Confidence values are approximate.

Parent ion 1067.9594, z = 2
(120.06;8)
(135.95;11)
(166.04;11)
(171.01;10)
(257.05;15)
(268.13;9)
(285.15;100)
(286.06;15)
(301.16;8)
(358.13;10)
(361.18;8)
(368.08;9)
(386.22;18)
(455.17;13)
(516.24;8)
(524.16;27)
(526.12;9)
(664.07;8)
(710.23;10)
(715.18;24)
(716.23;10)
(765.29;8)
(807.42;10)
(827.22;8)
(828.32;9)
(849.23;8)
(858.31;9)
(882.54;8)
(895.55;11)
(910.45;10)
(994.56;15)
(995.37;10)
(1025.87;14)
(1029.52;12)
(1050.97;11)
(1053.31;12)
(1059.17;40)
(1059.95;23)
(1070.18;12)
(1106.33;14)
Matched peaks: 361.18 [y3 +VSR]; 524.16 [y4 +Y]; 710.23 [y6 +AD]; 910.45 [y8 +SL]; 994.56 [y18++]; 285.15 [b2 +FH]; 386.22 [b3 +T]; 368.08 [b3-H2O]; 455.17 [b4-H2O]; 526.12 [b5-H2O]; 257.05 [a2]; 358.13 [a3]; 516.24 [a5]; 1059.17 [precursor-H2O++]; 135.95 [Imm-Y]
Top candidate: FHTSASGDDFC(+57.02)SLADYVSR (confidence 90%)
Elemental formula: C91H131N25O33S | Precursor error: -0.9 ppm | Share of listed intensity explained: 52% | Cleavages seen: 7 of 18 | Taxon: Drosophila melanogaster | Precursor neutral mass: 2133.904 Da | Order not fixed by the main ion series: S4-C11, S12-L13, A14-D15, V17-R19

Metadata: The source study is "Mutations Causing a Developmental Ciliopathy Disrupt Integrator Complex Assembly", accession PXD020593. Organisms in this study: Drosophila melanogaster and Homo sapiens. The sample: strain: S2. The protein sample was treated with trypsin for digestion. Measurements were performed with Orbitrap Fusion as the instrument. Fragments were measured at unit resolution, so match them within 0.5 m/z.